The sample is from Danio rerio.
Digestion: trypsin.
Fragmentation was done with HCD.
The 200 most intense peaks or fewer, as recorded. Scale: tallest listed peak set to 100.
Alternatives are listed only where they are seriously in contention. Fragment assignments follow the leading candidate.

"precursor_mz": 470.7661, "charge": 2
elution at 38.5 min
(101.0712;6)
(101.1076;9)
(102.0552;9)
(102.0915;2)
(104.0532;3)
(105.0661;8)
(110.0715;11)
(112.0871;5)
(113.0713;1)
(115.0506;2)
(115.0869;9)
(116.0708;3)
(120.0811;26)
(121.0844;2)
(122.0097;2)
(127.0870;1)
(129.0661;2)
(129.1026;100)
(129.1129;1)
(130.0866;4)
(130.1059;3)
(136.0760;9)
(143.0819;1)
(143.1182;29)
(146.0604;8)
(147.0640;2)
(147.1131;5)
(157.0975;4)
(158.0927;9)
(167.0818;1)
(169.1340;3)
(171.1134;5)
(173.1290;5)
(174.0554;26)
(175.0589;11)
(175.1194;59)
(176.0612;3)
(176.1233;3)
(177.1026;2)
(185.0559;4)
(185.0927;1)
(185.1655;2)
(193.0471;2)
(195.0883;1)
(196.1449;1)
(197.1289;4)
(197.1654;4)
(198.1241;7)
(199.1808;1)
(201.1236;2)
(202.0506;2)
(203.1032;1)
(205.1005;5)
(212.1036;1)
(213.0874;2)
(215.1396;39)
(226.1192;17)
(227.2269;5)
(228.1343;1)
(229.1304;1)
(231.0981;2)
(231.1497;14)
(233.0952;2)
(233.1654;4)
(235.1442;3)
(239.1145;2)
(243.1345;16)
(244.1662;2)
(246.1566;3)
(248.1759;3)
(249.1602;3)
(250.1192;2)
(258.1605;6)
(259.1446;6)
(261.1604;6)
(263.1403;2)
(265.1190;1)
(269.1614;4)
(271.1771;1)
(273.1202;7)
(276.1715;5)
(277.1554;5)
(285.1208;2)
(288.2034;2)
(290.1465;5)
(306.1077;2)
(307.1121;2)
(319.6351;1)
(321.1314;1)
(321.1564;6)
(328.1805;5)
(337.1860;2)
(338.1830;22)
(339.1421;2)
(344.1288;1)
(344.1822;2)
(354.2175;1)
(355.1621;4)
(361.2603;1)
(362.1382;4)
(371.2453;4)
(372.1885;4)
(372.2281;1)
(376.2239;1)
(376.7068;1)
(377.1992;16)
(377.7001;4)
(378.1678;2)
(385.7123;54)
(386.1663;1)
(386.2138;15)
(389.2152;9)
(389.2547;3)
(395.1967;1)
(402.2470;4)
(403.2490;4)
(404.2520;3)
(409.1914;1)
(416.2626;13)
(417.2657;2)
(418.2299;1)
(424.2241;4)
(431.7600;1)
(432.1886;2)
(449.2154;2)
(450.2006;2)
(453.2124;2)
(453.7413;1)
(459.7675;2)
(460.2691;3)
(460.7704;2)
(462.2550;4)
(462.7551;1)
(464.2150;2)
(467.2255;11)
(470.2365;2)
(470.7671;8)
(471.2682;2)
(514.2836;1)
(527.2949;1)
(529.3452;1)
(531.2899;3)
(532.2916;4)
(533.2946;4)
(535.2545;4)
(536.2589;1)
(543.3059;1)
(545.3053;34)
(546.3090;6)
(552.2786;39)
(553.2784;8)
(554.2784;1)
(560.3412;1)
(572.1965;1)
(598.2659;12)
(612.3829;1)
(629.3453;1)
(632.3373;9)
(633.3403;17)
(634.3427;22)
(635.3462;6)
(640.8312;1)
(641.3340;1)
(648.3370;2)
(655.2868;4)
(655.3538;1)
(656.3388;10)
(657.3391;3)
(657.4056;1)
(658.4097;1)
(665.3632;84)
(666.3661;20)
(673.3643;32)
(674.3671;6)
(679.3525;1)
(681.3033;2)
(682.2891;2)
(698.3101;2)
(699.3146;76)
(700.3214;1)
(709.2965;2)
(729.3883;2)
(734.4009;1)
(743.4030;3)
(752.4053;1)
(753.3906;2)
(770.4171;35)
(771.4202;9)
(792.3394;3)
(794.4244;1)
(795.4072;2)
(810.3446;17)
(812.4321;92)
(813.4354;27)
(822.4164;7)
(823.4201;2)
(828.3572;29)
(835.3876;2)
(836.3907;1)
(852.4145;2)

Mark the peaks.
175.1194 y1, 290.1465 y2, 389.2152 y3, 552.2786 y4, 665.3632 y5, 812.4321 y6, 276.1715 b2, 389.2547 b3, 158.0927 y1-NH3, 273.1202 y2-NH3, 372.1885 y3-NH3, 535.2545 y4-NH3, 648.3370 y5-NH3, 794.4244 y6-H2O, 795.4072 y6-NH3, 258.1605 b2-H2O, 259.1446 b2-NH3, 371.2453 b3-H2O, 372.2281 b3-NH3, 101.1076 a1, 248.1759 a2, 361.2603 a3, 462.2550 parent-NH3++, 470.7671 parent++, 376.2239 LYV internal, 378.1678 YVD internal, 424.2241 FLY internal, 112.0871 imm. R-NH3, 120.0811 imm. F, 129.1129 imm. R, 136.0760 imm. Y, 121.0844 imm. F 13C, 176.1233 y1 13C, 462.7551 parent-NH3++ 13C, 471.2682 parent++ 13C, 536.2589 y4-NH3 13C, 553.2784 y4 13C, 554.2784 y4 13C2, 666.3661 y5 13C, 813.4354 y6 13C

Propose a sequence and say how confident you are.
KFLYVDR, probability 99%

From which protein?
Myosin-9 isoform X1 (myh9b, A0AC58J082), residues 6 to 12.

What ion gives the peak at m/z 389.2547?
Ion b3 is the peak at m/z 389.2547: the first 3 residues (KFL), charge 1+.

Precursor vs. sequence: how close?
Theoretical m/z 470.7662; mass error -0.2 ppm.